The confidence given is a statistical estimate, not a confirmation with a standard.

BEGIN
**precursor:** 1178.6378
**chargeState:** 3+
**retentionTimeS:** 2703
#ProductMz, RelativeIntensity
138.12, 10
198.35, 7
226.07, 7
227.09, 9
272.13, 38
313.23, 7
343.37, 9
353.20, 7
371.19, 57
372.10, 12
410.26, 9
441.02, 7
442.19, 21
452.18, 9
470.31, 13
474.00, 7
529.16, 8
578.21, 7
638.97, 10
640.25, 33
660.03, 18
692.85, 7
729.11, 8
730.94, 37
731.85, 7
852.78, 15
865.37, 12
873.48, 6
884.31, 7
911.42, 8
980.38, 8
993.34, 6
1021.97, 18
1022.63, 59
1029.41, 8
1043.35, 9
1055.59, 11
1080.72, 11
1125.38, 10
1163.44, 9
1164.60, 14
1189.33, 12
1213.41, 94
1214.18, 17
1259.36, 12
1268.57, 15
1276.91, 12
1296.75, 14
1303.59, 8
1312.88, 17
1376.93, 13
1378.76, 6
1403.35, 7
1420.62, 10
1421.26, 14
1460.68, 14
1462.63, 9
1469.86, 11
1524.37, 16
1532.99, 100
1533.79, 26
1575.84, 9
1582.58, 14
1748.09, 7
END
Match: TAVVVPQSQAQPATAPQAAAAQEPGIQAPVRQQPK 0.90
Mods: none
Error: +4.7 ppm
Protein match: AP2 associated kinase 1 (Aak1, A0A571BDM4)
Position in protein: 30-64
Species: Mus musculus
Measured neutral mass: 3532.892 Da
Residues the ladder does not order: T1-V3, P6-Q7, A10-Q11, P12-T14, P16-A18, Q22-E23, P24-K35
Peak assignments:
660.03 y12^2
1575.84 y14
1043.35 y20^2
1213.41 y24^2
1312.88 y26^2
1376.93 y27^2
1420.62 y28^2
1532.99 y30^2
1022.63 y30^3
1582.58 y31^2
1055.59 y31^3
272.13 b3
371.19 b4
470.31 b5
1378.76 b14
873.48 b18^2
980.38 b21^2
226.07 y2-H2O
227.09 y2-NH3
353.20 b4-H2O
452.18 b5-H2O
1164.60 y10 or y23^2
372.10 b4 M+1

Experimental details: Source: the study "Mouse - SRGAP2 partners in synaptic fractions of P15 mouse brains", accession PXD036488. Sample species: Mus musculus. Experimental condition: strain: Swiss; material: brain synaptic membrane fraction; time: postnatal day 15; extract: co-immunoprecipitation, on-bead tryptic digest. The peptides come from proteins digested with trypsin. Fragmentation was carried out by HCD, with Orbitrap Fusion as the instrument. Fragment masses are of low resolution, good to about 0.5 m/z.